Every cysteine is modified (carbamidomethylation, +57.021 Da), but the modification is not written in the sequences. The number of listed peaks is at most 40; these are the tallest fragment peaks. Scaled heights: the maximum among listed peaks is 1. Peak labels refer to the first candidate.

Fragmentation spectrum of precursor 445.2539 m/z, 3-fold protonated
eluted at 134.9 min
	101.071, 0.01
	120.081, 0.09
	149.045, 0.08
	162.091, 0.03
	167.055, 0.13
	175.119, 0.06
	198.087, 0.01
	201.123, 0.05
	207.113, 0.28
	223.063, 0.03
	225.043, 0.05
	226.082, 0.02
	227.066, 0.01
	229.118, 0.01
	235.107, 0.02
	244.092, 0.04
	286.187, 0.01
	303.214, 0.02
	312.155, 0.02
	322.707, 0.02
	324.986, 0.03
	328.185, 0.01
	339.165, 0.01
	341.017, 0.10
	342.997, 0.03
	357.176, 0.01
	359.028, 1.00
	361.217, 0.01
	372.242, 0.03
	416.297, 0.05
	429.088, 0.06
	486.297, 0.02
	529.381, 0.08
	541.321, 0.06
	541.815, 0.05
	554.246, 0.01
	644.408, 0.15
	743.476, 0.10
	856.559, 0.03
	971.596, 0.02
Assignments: y1 (175.119); y2 (303.214); y3 (416.297); y4 (529.381); y5 (644.408); y5 2+ (322.707); y6 (743.476); y6 2+ (372.242); y7 (856.559); y8 (971.596); y8 2+ (486.297); b2 (235.107); y2-NH3 (286.187); y9-H2O 2+ (541.321); y9-NH3 2+ (541.815); a2 (207.113); internal DIV (328.185); internal QDI (357.176); imm. Q (101.071); imm. F (120.081)
Putative peptide: SFQDIVN[Deamidated]ILKR
Confidence: 99%
Molecular formula: C60H100N16O18
Calculated monoisotopic mass: 1332.7402 Da
Mass error: -0.2 ppm
Share of listed intensity explained: 39%
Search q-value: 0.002
Neutral mass: 1332.740 Da
Residues the ladder does not order: S1-F2

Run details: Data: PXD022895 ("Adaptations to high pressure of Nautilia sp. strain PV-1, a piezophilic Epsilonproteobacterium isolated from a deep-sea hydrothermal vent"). In terms of species, the sample is from Nautilia sp. PV-1. Sample conditions: strain: PV-1; material: cells; genome: NZ_CP026530. The sample was digested using trypsin. MS/MS acquired on Q Exactive HF.